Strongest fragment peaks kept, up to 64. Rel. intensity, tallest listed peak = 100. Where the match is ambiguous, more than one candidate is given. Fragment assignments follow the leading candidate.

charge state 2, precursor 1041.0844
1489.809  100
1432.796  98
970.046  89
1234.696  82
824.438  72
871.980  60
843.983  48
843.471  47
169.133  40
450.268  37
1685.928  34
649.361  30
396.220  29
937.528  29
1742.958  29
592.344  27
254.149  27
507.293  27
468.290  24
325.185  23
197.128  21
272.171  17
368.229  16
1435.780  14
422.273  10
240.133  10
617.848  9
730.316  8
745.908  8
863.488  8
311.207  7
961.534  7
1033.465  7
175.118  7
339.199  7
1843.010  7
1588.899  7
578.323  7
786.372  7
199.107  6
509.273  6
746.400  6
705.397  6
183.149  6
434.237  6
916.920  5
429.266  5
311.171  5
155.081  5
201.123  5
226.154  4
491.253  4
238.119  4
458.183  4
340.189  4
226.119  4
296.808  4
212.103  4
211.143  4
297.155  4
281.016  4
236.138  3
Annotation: 155.081 = int. GP | 169.133 = int. PV-CO | 175.118 = y1+ | 183.149 = int. LP-CO | 197.128 = int. PV | 199.107 = int. PT | 201.123 = int. TV | 211.143 = int. LP | 226.119 = int. GAP | 240.133 = b3+ | 254.149 = int. PVG | 272.171 = y2+ | 311.171 = int. GPVG | 311.207 = a4+ | 325.185 = int. APVG | 339.199 = b4+ | 368.229 = a5+ | 396.220 = b5+ | 450.268 = int. PVGPV | 468.290 = y4+ | 507.293 = int. PVGPVG | 592.344 = b7+ | 617.848 = y12++ | 649.361 = b8+ | 824.438 = y8+ | 843.471 = y17++ | 871.980 = y18++ | 937.528 = y9+ | 961.534 = y20-NH3++ | 970.046 = y20++ | 1234.696 = y12+ | 1432.796 = y14+ | 1489.809 = y15+ | 1588.899 = y16+ | 1685.928 = y17+ | 1742.958 = y18+
Proposed peptides:
  AAPVGPVGPTPTVLPMGAPVPR | 0.99
Mods: none
Backbone bonds with an ion: 13 of 21
Order taken from the database: P9-T10, P11-V13, P15-A18, P19-V20

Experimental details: The origin of the sample is Homo sapiens. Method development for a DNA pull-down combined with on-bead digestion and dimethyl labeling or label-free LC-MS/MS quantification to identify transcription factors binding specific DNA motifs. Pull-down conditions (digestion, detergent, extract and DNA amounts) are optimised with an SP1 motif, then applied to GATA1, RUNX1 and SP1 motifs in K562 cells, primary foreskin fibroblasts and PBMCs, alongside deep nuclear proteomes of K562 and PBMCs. Recorded for this sample: strain: K562; treatment: none (nuclear proteome); extract: nuclear extract, FASP digest; method: label-free, UPS2 spike-in. MS/MS fragmentation: HCD.